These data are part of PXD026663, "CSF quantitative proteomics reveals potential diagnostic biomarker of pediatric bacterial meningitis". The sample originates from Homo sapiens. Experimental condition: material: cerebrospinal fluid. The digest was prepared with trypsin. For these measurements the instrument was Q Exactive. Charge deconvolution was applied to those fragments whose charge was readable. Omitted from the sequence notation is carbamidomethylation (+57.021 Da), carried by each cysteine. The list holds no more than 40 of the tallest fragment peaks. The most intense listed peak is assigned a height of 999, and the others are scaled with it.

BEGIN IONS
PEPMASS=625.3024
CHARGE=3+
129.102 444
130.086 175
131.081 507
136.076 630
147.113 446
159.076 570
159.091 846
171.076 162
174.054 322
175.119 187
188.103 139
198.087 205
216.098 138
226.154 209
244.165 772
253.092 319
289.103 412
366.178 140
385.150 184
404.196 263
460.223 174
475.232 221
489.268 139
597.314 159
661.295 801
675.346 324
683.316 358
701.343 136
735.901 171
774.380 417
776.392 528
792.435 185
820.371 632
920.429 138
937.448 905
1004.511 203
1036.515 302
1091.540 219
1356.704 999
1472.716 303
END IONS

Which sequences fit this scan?
#1 QSWAIDHVYIGEACPK, probability 0.99

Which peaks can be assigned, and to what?
129.102 y1-H2O, 130.086 y1-NH3, 136.076 imm Y, 147.113 y1, 159.091 imm W, 188.103 a2, 198.087 b2-H2O, 216.098 b2, 226.154 y2-H2O, 244.165 y2, 253.092 DH internal, 366.178 IDH internal, 385.150 b3-NH3, 404.196 y3, 460.223 b8-H2O++, 475.232 y4, 661.295 y6, 683.316 b6-H2O, 701.343 y12++, 774.380 y7, 820.371 b7-H2O, 920.429 b8-NH3, 937.448 b8, 1036.515 y9, 1472.716 y13